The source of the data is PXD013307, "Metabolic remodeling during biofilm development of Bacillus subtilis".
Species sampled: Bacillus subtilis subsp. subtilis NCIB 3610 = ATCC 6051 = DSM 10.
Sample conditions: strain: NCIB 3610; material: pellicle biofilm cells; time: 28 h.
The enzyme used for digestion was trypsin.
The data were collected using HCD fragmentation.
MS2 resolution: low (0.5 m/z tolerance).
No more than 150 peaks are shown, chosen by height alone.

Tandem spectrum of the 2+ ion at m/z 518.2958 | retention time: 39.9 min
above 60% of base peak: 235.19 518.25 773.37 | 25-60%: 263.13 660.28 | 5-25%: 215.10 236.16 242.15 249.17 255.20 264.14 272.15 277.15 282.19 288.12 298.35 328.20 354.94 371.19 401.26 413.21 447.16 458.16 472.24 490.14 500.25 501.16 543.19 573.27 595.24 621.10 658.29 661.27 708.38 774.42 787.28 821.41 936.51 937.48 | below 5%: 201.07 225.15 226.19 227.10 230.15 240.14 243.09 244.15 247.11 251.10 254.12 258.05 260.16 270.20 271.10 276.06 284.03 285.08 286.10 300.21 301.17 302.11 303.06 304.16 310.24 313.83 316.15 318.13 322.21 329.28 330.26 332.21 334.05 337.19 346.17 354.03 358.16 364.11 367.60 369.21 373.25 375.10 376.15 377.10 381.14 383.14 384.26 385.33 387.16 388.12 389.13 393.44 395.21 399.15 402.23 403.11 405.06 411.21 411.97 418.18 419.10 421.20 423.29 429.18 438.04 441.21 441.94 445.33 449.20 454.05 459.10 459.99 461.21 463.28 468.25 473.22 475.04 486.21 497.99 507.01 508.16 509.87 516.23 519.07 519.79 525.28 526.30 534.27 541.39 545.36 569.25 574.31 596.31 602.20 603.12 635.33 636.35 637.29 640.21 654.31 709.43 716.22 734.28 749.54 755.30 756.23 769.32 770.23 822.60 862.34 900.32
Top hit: VYLSGDILR [99%]
PTMs: none; Calculated monoisotopic mass: 1034.5760 Da; Precursor mass error: +1.0 ppm; Share of listed intensity explained: 34%; Bonds covered: 7 of 8; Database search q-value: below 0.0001; From protein: Uncharacterized protein YtrP (ytrP, O34325); Position in protein: 196-204; Taxon: Bacillus subtilis; Measured neutral mass: 1034.577 Da; Stretches of unproven order: L8-R9
Fragment matches: a2+ = 235.19, b2+ = 263.13, y2+ = 288.12, b3-H2O+ = 358.16, b3+ = 376.15, y3+ = 401.26, y3+ isotope = 402.23, b4+ = 463.28, y4+ = 516.23, y5+ = 573.27, y5+ isotope = 574.31, b6+ = 635.33, y6+ = 660.28, y6+ isotope = 661.27, y7+ = 773.37, y7+ isotope = 774.42, y8+ = 936.51, y8+ isotope = 937.48